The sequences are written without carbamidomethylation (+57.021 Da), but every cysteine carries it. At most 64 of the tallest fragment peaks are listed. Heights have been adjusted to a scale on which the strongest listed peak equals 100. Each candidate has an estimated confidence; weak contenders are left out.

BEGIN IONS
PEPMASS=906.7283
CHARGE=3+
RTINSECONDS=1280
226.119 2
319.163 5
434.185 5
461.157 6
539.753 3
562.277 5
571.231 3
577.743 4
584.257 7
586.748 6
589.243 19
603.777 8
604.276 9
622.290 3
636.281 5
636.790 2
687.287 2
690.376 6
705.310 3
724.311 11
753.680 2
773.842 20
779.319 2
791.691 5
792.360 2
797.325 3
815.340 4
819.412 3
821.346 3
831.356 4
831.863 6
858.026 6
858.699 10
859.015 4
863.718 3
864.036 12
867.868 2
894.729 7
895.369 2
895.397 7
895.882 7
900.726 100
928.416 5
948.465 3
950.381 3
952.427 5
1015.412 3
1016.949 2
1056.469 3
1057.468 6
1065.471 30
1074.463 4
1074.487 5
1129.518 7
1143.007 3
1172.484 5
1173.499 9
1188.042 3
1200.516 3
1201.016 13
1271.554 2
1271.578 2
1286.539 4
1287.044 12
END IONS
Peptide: ESEDKPEIEDVGS(-h2o)DEEEEKKDGDK (confidence 70%); alternatively ESEDKPEIEDVGSD(-h2o)EEEEKKDGDK (confidence 15%)
The doubt is over which residue is modified.
Protein: Heat shock protein HSP 90-alpha (HSP90AA1, P07900) | Residues: 251-274 | Species: Homo sapiens | Precursor neutral mass: 2717.163 Da
Annotation under the best match: 319.16 = y3, 434.19 = y4, 562.28 = y5, 690.38 = y6, 819.41 = y7, 948.47 = y8, 603.78 = y10^2, 724.31 = y13^2, 773.84 = y14^2, 831.36 = y15^2, 895.88 = y16^2, 952.43 = y17^2, 1016.95 = y18^2, 1065.47 = y19^2, 1129.52 = y20^2, 791.69 = y21^3, 863.72 = y23^3, 461.16 = b4, 589.24 = b5, 815.34 = b7, 928.42 = b8, 1057.47 = b9, 1172.48 = b10, 586.75 = b10^2, 1271.55 = b11, 636.28 = b11^2, 821.35 = b15^2, 950.38 = b17^2, 1143.01 = b20^2, 1200.52 = b21^2, 1286.54 = b23^2, 687.29 = y12-NH3^2, 1056.47 = y19-H2O^2, 571.23 = b5-H2O, 797.33 = b7-H2O, 577.74 = b10-H2O^2, 900.73 = parent-H2O^3, 226.12 = int VGS(-h2o), 584.26 = int PEIED, 604.28 = y10^2 13C, 831.86 = y15^2 13C, 1287.04 = b23^2 13C

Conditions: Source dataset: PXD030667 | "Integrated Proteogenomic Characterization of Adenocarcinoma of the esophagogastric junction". Sample source (organism): Homo sapiens. The protease used was trypsin. MS used: autoflex.